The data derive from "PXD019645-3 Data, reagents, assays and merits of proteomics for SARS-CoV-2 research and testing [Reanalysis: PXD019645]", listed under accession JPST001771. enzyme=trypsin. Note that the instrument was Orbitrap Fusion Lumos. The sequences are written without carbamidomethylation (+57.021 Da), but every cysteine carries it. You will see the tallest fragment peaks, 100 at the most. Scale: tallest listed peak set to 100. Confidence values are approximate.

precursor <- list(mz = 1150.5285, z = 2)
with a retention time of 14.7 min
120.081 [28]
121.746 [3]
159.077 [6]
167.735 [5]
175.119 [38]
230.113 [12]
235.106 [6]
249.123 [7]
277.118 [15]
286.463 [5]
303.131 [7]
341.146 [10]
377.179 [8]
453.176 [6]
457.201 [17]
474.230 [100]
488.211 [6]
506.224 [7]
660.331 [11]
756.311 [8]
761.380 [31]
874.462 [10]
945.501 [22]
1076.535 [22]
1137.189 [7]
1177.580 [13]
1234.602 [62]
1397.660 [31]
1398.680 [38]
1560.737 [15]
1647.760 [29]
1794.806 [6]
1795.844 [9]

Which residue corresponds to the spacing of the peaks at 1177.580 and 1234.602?
Delta = 57.022; match: glycine (G) (residue mass 57.021).

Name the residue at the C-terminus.
R = arginine.

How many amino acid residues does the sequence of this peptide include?
The peptide is 21 residues long.

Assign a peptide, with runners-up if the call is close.
#1 FETGAFSYYGTMALTSVPSDR (99%)

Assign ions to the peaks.
474.230	y4
1234.602	y12
175.119	y1
761.380	y7
1397.660	y13
1647.760	y15
120.081	immonium F
945.501	y9
1076.535	y10
457.201	y4-NH3
277.118	b2
1560.737	y14
1177.580	y11
230.113	int(TGA)
660.331	y6
874.462	y8
377.179	y3
249.123	a2
506.224	b5
159.077	int(TG)
488.211	b5-H2O
1794.806	y16
235.106	int(FS)
453.176	int(YGTM)

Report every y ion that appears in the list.
y1, y3, y4, y6, y7, y8, y9, y10, y11, y12, y13, y14, y15 and y16.

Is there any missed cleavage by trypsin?
It has none.